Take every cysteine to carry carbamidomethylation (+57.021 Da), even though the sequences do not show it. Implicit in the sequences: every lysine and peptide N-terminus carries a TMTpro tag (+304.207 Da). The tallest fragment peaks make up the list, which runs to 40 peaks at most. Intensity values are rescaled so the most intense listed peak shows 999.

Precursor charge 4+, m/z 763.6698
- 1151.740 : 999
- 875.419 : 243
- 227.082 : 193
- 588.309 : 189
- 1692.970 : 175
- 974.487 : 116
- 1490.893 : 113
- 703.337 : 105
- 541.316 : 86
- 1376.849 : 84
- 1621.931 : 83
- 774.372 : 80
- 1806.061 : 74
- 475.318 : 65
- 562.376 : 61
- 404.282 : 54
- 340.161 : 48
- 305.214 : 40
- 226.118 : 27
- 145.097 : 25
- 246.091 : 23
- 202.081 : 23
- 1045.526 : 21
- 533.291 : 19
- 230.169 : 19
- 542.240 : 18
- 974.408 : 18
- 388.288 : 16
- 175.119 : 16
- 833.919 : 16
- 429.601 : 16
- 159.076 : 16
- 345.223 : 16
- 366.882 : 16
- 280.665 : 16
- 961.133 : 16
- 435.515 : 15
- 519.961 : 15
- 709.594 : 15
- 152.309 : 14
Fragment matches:
y1+ +R	175.119
y3+ +IG	345.223
y6+ +GGE	588.309
y7+ +D	703.337
y8+ +A	774.372
y9+ +T	875.419
y10+ +V	974.487
y11+ +A	1045.526
b1+ +V	404.282
b2+ +A	475.318
b5+ +PFK	1151.740
b7+ +PQ	1376.849
b8+ +N	1490.893
b9+ +M	1621.931
b10+ +A	1692.970
b11+ +L	1806.061
internal SA	159.076
internal NS	202.081
internal PQ	226.118
internal NM	246.091
internal PQN	340.161
internal PQNMA	542.240
intact tag	305.214
Matches: {"VAPFKPQNMALNSAVTADGGEIGR": "secure, 99%"}
Elemental formula: C121[13C]14H221N33[15N]4O40S; Precursor error: +1.1 ppm; Explained intensity: 82%; Cleavages seen: 16 of 23; Order taken from the database: P3-K5, P6-Q7, N12-S13, G19-E21, I22-G23

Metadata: Protease used: trypsin. Instrument of acquisition: Orbitrap Exploris 480. The peak lists were processed by MaxQuant, which moves fragments of known charge to their 1+ m/z.